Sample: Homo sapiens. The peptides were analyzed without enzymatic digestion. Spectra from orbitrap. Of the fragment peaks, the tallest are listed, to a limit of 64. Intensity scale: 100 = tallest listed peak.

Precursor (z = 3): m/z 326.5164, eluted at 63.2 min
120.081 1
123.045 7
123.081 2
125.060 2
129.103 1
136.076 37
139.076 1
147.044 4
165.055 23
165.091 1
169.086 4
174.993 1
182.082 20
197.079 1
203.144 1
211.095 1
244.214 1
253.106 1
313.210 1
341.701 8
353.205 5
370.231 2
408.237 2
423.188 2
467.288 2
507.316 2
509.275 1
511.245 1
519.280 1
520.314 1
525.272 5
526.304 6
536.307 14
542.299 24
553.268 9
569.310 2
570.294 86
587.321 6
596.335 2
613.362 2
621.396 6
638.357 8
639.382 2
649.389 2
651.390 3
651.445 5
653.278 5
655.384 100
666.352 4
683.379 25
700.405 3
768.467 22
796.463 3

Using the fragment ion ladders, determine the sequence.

For precursor m/z 326.5164 and charge 3+: neutral mass 976.527 Da.

b ions, from the N-terminus, starting at a proton (1.007):
b2 313.210: +312.203 = maybe R + R
b3 370.231: +57.021 = G
b4 467.288: +97.057 = P
b5 570.294: +103.006 = C
b6 683.379: +113.085 = L/I
b7 796.463: +113.084 = L/I
From the last b ion to the whole peptide (MH+, less water): 163.06 = Y

Putting the steps together: [gap 312.203]GPCLLY. This is not a full sequence. Any L could be I.

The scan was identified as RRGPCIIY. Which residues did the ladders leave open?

Gap 312.203 -> RR (312.202)
Peptide mass: 976.528 Da (calculated).

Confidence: very strong, 99%
Peak annotations: y1 = 182.082; b2 = 313.210; b3 = 370.231; b4 = 467.288; b5 = 570.294; b6 = 683.379; b7 = 796.463; b3-NH3 = 353.205; b5-NH3 = 553.268; b6-NH3 = 666.352; a5 = 542.299; a6 = 655.384; a7 = 768.467; imm Y = 136.076